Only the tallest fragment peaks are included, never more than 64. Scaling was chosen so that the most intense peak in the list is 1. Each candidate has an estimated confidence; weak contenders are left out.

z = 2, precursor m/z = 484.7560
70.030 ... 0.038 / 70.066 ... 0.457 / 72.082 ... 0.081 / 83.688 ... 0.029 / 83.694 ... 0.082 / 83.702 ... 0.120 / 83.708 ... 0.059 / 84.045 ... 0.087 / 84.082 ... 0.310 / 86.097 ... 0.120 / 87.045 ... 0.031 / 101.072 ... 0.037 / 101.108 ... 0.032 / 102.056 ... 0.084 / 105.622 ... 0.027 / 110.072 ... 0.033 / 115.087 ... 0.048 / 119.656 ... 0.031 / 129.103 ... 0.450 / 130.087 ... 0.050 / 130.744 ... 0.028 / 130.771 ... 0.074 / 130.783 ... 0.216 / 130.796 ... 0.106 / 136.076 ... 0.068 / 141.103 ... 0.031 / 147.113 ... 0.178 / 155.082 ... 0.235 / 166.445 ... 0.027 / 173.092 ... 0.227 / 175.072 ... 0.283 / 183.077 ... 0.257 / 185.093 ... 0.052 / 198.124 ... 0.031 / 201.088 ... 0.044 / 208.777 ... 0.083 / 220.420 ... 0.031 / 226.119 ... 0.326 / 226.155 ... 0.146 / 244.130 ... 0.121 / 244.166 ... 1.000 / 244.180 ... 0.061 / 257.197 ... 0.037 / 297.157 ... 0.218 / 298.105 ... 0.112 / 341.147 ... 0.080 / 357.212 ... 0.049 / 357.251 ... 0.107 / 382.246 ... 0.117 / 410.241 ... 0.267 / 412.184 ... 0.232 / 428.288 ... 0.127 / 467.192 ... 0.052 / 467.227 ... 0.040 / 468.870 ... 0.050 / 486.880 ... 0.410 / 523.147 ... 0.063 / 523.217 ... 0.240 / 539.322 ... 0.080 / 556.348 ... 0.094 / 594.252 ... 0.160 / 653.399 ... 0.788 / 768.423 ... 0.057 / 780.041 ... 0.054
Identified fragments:
- y1, 147.11
- y2, 244.17
- y3, 357.25
- y4, 428.29
- y5, 556.35
- y6, 653.40
- y7, 768.42
- b2, 201.09
- y1-H2O, 129.10
- y1-NH3, 130.09
- y2-H2O, 226.16
- y5-NH3, 539.32
- b2-H2O, 183.08
- b3-H2O, 298.11
- b5-H2O, 523.22
- b6-H2O, 594.25
- a1, 102.06
- a2, 173.09
- int. PQ-CO, 198.12
- int. PQ, 226.12
- int. PQA, 297.16
- int. DPQ, 341.15
- int. PQAI, 410.24
- int. ADPQ, 412.18
- imm. P, 70.07
- imm. E-H2O, 84.05
- imm. K-NH3, 84.08
- imm. L/I, 86.10
- imm. Q, 101.07
- imm. K, 101.11
Proposed peptide: EADPQAIPK (confidence 99%)
Calculated mass: 967.4975 Da | Precursor error: -0.0 ppm | Intensity explained: 69% | Bond coverage: 7 of 8 | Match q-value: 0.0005 | Precursor neutral mass: 967.497 Da | Stretches of unproven order: E1-A2

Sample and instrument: This sample is of Homo sapiens origin. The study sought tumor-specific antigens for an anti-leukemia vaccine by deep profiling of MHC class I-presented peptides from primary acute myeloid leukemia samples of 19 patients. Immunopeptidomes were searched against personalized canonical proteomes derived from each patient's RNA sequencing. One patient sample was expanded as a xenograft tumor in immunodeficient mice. Peptides analyzed as is, no protease digest. Source instrument: Q Exactive HF.